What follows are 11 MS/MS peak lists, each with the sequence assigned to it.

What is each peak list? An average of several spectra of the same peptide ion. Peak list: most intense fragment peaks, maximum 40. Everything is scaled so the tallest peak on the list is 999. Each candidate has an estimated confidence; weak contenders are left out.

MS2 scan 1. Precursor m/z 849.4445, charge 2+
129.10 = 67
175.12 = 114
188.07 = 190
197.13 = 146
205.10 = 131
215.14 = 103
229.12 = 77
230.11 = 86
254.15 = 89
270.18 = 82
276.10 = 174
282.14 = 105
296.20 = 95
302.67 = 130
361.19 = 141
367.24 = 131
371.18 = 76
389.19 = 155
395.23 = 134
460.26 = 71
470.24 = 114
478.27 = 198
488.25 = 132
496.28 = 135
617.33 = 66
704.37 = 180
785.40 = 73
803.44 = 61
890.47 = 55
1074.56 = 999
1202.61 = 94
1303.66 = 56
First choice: Q(-17.03)AVLTQPSSVSGSLGQR - 0.99
Calculated mass: 1696.8744 Da; Cleavages seen: 9 of 16
Peak identities:
175.12	y1+
617.33	y6+
704.37	y7+
803.44	y8+
890.47	y9+
1074.56	y11+
1202.61	y12+
1303.66	y13+
282.14	b3+
395.23	b4+
496.28	b5+
478.27	b5-H2O+
254.15	a3+
367.24	a4+
197.13	internal LT-H2O
215.14	internal LT
230.11	internal TQ

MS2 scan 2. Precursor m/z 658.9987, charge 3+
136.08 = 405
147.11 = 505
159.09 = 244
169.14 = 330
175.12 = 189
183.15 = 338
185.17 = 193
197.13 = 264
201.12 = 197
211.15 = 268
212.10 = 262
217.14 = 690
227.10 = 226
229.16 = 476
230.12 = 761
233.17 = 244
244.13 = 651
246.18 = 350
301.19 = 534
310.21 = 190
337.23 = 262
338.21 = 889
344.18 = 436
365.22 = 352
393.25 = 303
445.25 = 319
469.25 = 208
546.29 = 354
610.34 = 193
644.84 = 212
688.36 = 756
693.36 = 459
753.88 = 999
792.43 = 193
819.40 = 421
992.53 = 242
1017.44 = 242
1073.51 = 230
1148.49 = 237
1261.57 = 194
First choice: Q(-17.03)LLMMSGFDRYYQIVK - 0.90
Calculated mass: 1973.9743 Da; Cleavages seen: 6 of 15; Species: Escherichia coli
Peak identities:
147.11	y1+
246.18	y2+
644.84	y10++
688.36	y11++
753.88	y12++
819.40	y13++
338.21	b3+
469.25	b4+
229.16	y2-NH3+
197.13	a2+
310.21	a3+
136.08	Imm-Y

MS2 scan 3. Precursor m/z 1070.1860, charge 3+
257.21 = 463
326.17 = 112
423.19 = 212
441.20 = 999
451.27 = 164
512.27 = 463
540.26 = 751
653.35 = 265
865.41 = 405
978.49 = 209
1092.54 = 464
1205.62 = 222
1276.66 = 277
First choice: Q(-17.03)LTDVLAEFEQEAEQFAALNINANDYLR - 0.90
Calculated mass: 3207.5360 Da; Cleavages seen: 10 of 27; Species: Escherichia coli
Peak identities:
451.27	y3+
865.41	y7+
978.49	y8+
1092.54	y9+
1205.62	y10+
1276.66	y11+
326.17	b3+
441.20	b4+
540.26	b5+
653.35	b6+
423.19	b4-H2O+
512.27	a5+

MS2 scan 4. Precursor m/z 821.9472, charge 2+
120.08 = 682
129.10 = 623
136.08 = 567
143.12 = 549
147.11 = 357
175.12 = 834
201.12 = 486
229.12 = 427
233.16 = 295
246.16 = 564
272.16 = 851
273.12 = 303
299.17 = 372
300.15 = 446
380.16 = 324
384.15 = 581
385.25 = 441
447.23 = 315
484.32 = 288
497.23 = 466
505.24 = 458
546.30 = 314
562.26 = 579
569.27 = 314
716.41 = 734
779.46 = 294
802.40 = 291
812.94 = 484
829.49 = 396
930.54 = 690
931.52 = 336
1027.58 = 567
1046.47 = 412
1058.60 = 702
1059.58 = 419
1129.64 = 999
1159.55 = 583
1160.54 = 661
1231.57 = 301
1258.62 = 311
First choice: QGSQLAQTLGLVQGSR - 0.99
Calculated mass: 1641.8798 Da; Cleavages seen: 9 of 15; Species: Escherichia coli
Peak identities:
175.12	y1+
447.23	y4+
546.30	y5+
716.41	y7+
829.49	y8+
930.54	y9+
1058.60	y10+
1129.64	y11+
273.12	b3+
384.15	b4-NH3+
497.23	b5-NH3+
812.94	parent-H2O++
272.16	internal TLG
385.25	internal TLGL
1059.58	y10+ isotope

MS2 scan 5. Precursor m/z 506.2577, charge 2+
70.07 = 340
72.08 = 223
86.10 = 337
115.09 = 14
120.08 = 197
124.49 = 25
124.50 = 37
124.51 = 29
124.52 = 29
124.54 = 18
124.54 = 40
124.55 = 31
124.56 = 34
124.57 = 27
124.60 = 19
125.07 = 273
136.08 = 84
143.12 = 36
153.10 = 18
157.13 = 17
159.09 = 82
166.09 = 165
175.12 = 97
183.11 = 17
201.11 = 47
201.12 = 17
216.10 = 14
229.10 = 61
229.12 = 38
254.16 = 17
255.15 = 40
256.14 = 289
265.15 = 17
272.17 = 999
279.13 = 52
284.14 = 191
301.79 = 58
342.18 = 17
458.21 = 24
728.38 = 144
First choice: PWPMLDPR - 0.90
Calculated mass: 1010.5008 Da; Cleavages seen: 3 of 7; Species: Escherichia coli
Peak identities:
175.12	y1+
272.17	y2+
728.38	y6+
284.14	b2+
254.16	y2-H2O+
255.15	y2-NH3+
256.14	a2+
201.11	internal PM-CO
201.12	internal LD-CO
229.10	internal PM
229.12	internal LD
342.18	internal PML
70.07	Imm-P
86.10	Imm-L/I
159.09	Imm-W

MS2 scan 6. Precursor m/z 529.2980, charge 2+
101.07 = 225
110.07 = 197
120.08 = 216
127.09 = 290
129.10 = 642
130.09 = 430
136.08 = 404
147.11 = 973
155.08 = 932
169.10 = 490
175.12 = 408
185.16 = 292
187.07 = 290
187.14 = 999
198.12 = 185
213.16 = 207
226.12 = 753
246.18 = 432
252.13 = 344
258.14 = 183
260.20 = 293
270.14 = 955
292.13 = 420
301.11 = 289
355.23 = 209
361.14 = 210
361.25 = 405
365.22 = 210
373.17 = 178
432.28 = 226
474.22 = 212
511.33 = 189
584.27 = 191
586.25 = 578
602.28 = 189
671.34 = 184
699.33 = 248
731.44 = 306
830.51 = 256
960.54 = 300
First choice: QDQVDLIVK - 0.99
Calculated mass: 1056.5815 Da; Cleavages seen: 4 of 8; Species: Escherichia coli
Peak identities:
147.11	y1+
246.18	y2+
586.25	b5+
699.33	b6+
129.10	y1-H2O+
130.09	y1-NH3+
101.07	a1+
671.34	a6+

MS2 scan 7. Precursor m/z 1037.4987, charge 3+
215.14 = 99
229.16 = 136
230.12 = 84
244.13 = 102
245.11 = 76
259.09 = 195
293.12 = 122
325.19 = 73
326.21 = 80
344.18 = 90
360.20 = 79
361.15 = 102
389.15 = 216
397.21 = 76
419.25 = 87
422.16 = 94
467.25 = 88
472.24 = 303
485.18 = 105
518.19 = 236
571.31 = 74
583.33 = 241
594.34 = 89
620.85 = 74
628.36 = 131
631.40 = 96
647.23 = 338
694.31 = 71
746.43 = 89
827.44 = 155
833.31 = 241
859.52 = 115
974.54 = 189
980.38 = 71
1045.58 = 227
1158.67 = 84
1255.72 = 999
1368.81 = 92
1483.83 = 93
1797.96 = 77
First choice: Q(-17.03)NYEEWFSFVGEQDLPLADLDVILMR - 0.99
Calculated mass: 3109.4743 Da; Cleavages seen: 16 of 25; Species: Escherichia coli
Peak identities:
419.25	y3+
631.40	y5+
746.43	y6+
859.52	y7+
974.54	y8+
1045.58	y9+
1158.67	y10+
1255.72	y11+
628.36	y11++
1368.81	y12+
1483.83	y13+
1797.96	y16+
389.15	b3+
518.19	b4+
647.23	b5+
833.31	b6+
980.38	b7+
361.15	a3+
259.09	internal EE
293.12	internal YE
397.21	internal PLAD
422.16	internal YEE

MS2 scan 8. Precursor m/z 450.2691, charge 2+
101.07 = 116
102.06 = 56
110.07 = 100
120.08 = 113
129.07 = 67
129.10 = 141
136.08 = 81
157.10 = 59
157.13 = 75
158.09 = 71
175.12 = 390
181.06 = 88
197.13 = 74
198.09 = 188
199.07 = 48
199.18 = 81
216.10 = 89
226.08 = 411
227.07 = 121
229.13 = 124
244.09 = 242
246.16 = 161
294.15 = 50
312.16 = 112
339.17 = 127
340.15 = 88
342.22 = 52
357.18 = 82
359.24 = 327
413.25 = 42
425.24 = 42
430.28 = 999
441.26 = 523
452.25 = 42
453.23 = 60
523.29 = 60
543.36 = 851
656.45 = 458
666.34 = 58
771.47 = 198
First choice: QDILALAR - 0.99
Calculated mass: 898.5236 Da; Cleavages seen: 7 of 7
Peak identities:
175.12	y1+
246.16	y2+
359.24	y3+
430.28	y4+
543.36	y5+
656.45	y6+
771.47	y7+
244.09	b2+
357.18	b3+
158.09	y1-NH3+
229.13	y2-NH3+
342.22	y3-NH3+
413.25	y4-NH3+
226.08	b2-H2O+
227.07	b2-NH3+
339.17	b3-H2O+
340.15	b3-NH3+
452.25	b4-H2O+
453.23	b4-NH3+
523.29	b5-H2O+
101.07	a1+
216.10	a2+
441.26	parent-H2O++

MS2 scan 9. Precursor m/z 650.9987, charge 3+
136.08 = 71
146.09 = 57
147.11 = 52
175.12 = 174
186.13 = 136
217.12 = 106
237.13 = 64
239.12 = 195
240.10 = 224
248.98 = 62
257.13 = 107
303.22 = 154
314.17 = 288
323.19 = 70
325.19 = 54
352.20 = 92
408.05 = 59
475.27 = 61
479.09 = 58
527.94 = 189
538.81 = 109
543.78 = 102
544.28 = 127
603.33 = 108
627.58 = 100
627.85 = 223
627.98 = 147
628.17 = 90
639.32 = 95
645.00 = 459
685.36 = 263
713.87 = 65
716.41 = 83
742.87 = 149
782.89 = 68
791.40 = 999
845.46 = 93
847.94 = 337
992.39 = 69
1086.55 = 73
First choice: QQLPDDATLRHQIMER - 0.90
Calculated mass: 1949.9741 Da; Cleavages seen: 6 of 15; Species: Escherichia coli
Peak identities:
175.12	y1+
627.85	y10++
685.36	y11++
742.87	y12++
791.40	y13++
527.94	y13+++
847.94	y14++
257.13	b2+
782.89	y13-NH3++
239.12	b2-H2O+
240.10	b2-NH3+
352.20	b3-H2O+
645.00	parent-H2O+++

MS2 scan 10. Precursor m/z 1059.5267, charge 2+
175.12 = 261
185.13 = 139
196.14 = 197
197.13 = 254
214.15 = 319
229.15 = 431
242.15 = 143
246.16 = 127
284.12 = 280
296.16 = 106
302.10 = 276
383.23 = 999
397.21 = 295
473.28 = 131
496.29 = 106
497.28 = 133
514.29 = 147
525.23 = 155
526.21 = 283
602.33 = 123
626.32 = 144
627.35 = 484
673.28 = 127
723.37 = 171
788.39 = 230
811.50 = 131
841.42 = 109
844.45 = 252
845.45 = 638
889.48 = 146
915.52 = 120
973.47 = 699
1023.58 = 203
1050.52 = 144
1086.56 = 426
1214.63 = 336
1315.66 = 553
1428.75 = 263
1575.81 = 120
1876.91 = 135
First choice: QIADDFLTQLGQGEEQVAR - 0.99
Calculated mass: 2117.0389 Da; Cleavages seen: 11 of 18
Peak identities:
175.12	y1+
246.16	y2+
473.28	y4+
602.33	y5+
788.39	y7+
973.47	y9+
1086.56	y10+
1315.66	y12+
1428.75	y13+
1575.81	y14+
1876.91	y17+
242.15	b2+
296.16	b3-NH3+
525.23	b5-H2O+
526.21	b5-NH3+
673.28	b6-NH3+
214.15	a2+
1050.52	parent-H2O++
185.13	internal IA
302.10	internal ADD

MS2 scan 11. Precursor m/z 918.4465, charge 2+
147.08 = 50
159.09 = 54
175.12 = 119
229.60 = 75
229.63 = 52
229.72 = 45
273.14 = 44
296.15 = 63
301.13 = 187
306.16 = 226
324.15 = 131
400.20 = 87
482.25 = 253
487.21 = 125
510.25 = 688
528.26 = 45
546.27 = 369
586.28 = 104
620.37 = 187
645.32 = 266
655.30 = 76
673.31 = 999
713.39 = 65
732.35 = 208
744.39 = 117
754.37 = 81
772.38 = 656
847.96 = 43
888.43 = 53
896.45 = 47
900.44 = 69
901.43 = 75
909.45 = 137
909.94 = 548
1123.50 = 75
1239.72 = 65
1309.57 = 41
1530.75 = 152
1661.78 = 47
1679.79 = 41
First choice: REIKGEWGSATWEMR - 0.90
Calculated mass: 1834.8785 Da; Cleavages seen: 5 of 14; Species: Escherichia coli
Peak identities:
175.12	y1+
306.16	y2+
1123.50	y9+
1309.57	y11+
1679.79	y14+
713.39	b6+
1530.75	b13+
1661.78	b14+
909.45	parent-H2O++
909.94	parent-NH3++
159.09	Imm-W

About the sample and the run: Organism(s): Escherichia coli. Fragmentation: HCD.